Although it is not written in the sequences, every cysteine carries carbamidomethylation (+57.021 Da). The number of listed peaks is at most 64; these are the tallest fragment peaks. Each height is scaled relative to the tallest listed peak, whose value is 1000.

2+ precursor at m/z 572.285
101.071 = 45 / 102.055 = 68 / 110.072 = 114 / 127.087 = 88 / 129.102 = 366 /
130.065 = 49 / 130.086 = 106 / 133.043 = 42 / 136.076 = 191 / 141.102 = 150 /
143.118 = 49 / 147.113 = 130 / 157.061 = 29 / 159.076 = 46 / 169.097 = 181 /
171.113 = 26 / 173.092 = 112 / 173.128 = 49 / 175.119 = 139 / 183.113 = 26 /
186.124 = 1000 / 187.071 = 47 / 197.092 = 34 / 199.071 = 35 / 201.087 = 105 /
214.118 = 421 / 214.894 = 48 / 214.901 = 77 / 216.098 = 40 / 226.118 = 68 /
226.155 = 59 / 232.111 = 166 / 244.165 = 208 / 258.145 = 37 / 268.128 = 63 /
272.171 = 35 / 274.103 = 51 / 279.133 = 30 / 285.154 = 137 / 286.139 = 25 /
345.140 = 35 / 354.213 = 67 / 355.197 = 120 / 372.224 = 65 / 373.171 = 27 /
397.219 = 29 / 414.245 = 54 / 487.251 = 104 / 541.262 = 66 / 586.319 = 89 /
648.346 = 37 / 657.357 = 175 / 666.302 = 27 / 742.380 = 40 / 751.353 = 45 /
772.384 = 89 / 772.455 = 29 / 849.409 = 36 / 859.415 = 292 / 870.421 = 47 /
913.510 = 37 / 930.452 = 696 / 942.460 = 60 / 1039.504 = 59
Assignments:
y1 147.113
y2 244.165
y3 372.224
y4 487.251
y5 586.319
y6 657.357
y7 772.384
y8 859.415
y9 930.452
b2 214.118
b3 285.154
y1-H2O 129.102
y1-NH3 130.086
y2-H2O 226.155
y3-H2O 354.213
y3-NH3 355.197
b2-NH3 197.092
b3-NH3 268.128
a2 186.124
internal VA-CO 143.118
internal AS 159.076
internal VA 171.113
internal DA 187.071
internal QP 226.118
internal VAS 258.145
internal ASD 274.103
internal DAV 286.139
internal ASDA 345.140
internal VASD 373.171
imm. Q 101.071
Hits:
1. NVASDAVDQPK: confident
Molecular formula: C47H78N14O19 | Explained intensity: 67% | Backbone bonds with an ion: 9 of 10 | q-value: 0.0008 | Precursor neutral mass: 1142.555 Da

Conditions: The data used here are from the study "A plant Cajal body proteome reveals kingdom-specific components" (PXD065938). Source organism: Nicotiana benthamiana. Sample details: material: leaf; extract: streptavidin-enriched biotinylated proteins; treatment: biotin labelling; method: Q Exactive HF, top7; pooled peak list. Peptides were produced with trypsin as the protease. Processing: isotope clusters collapsed and converted to charge 1; other peaks left as measured.